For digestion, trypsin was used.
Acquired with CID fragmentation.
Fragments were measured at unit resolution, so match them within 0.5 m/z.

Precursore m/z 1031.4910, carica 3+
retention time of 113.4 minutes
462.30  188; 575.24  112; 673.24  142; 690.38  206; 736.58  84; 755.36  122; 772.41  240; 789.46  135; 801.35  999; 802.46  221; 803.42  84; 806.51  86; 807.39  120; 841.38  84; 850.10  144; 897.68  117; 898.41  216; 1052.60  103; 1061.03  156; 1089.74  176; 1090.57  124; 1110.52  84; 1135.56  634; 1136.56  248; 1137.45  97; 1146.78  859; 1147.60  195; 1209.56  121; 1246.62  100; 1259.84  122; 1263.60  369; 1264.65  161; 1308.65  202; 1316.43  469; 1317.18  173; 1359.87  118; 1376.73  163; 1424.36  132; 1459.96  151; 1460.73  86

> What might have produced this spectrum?
GHASSNVGDADVVVYSSAIQYGNPEISEAR - 0.99

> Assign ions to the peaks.
y(4) 462.30 | y(5) 575.24 | b(15)++ 736.58 | y(7) 801.35 | y(7) iso1 802.46 | b(9)-H2O 807.39 | b(18)-H2O++ 850.10 | y(8)-NH3 898.41 | b(21)++ 1061.03 | b(22)++ 1089.74 | b(12) 1110.52 | y(10) 1135.56 | y(10) iso1 1136.56 | b(23)++ 1146.78 | b(13) 1209.56 | y(11)-NH3 1246.62 | b(25)++ 1259.84 | y(11) 1263.60 | y(11) iso1 1264.65 | b(14) 1308.65 | b(26)++ 1316.43 | b(27)++ 1359.87 | y(12) 1376.73 | b(28)++ 1424.36 | b(29)++ 1459.96

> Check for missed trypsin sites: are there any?
Zero.

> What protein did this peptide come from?
UDP-N-acetylmuramate--L-alanine ligase (murC, P61676, Bdellovibrio bacteriovorus), residues 56 to 85.

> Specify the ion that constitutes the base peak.
m/z 801.35: y(7), the last 7 residues (PEISEAR), charge 1+.

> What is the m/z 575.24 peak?
For m/z 575.24, the assignment is y(5): the last 5 residues (ISEAR), charge 1+.